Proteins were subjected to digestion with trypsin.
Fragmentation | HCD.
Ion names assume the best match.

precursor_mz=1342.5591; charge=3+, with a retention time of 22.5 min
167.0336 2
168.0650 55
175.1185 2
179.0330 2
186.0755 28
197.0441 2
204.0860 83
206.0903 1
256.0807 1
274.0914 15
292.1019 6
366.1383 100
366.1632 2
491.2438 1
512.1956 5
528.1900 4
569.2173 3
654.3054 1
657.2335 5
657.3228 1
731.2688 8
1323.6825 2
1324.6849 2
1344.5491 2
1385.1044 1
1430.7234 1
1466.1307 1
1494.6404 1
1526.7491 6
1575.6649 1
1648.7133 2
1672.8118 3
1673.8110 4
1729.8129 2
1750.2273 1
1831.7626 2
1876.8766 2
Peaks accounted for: y(4) = 491.2438; y(5) = 654.3054; ox HexNAc-2H2O = 168.0650; ox HexNAc-H2O = 186.0755; ox HexNAc = 204.0860; ox HexHexNAc = 366.1383; ox HexHexNAcFuc = 512.1956; ox Hex2HexNAc = 528.1900; Y0 = 1323.6825; Y1 = 1526.7491; Y1+Fuc = 1672.8118; Y2 = 1729.8129; Y0 isotope = 1324.6849; Y1+Fuc isotope = 1673.8110
Proposed sequence: IVNETLYENTK carrying about 2702 Da of N-glycan of unsettled composition
How sure: high, 90%
Precursor neutral mass: 4024.655 Da